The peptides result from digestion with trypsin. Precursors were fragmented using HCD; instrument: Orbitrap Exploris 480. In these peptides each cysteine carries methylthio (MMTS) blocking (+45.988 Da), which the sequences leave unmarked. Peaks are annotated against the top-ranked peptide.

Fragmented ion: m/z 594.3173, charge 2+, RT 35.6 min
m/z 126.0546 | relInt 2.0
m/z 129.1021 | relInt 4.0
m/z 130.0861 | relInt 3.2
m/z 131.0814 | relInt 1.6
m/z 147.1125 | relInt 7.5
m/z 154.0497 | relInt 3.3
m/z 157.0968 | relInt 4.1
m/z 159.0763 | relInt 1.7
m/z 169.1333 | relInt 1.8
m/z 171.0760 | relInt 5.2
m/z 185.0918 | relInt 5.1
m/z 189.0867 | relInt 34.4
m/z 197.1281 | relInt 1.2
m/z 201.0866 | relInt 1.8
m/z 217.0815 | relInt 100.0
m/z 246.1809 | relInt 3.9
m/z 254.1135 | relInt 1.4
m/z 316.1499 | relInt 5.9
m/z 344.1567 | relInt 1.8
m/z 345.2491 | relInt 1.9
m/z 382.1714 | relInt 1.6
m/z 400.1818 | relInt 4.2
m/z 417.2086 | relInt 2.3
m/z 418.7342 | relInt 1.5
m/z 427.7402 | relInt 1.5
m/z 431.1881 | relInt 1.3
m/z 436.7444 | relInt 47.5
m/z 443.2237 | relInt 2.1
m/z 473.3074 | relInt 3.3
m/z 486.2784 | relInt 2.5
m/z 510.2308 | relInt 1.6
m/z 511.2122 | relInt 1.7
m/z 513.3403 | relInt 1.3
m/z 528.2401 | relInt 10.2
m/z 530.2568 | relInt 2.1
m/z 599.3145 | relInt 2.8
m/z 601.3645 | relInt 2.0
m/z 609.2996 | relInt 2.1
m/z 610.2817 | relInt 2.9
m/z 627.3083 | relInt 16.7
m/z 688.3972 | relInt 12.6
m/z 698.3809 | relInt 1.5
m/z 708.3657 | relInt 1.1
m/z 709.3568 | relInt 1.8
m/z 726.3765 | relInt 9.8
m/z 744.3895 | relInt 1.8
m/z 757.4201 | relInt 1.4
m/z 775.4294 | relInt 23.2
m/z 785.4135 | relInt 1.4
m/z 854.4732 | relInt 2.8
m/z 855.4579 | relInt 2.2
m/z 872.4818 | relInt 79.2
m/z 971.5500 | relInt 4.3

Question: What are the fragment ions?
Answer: y1+ +K (147.1125), y2+ +V (246.1809), y3+ +V (345.2491), y4+ +Q (473.3074), y5+ +Q (601.3645), y6+ +S (688.3972), y7+ +S (775.4294), y8+ +P (872.4818), y8++ (436.7444), y9+ +V (971.5500), y9++ (486.2784), b2+ +SE (217.0815), b3+ +V (316.1499), y1-H2O+ (129.1021), y1-NH3+ (130.0861), y7-H2O+ (757.4201), y8-H2O+ (854.4732), y8-NH3+ (855.4579), y8-H2O++ (427.7402), a2+ (189.0867), int PS-CO (157.0968), int VP-CO (169.1333), int PS (185.0918), int VP (197.1281), int SQQ (344.1567), int PSSQ (400.1818), int SSQQ (431.1881), int SQQV (443.2237), int PSSQQ (528.2401), int PSSQQV (627.3083)

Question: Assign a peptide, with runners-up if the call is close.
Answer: SEVPSSQQVVK
Conf.: 99%

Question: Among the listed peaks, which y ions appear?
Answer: y1, y2, y3, y4, y5, y6, y7, y8 and y9.

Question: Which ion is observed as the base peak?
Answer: That's b2+ at m/z 217.0815, in other words the first 2 residues (SE), charge 1+.

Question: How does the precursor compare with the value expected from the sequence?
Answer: The error is +0.6 ppm, given a calculated m/z of 594.3170.

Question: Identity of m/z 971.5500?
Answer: The peak at m/z 971.5500 comes from y9+, that is, the last 9 residues (VPSSQQVVK), charge 1+.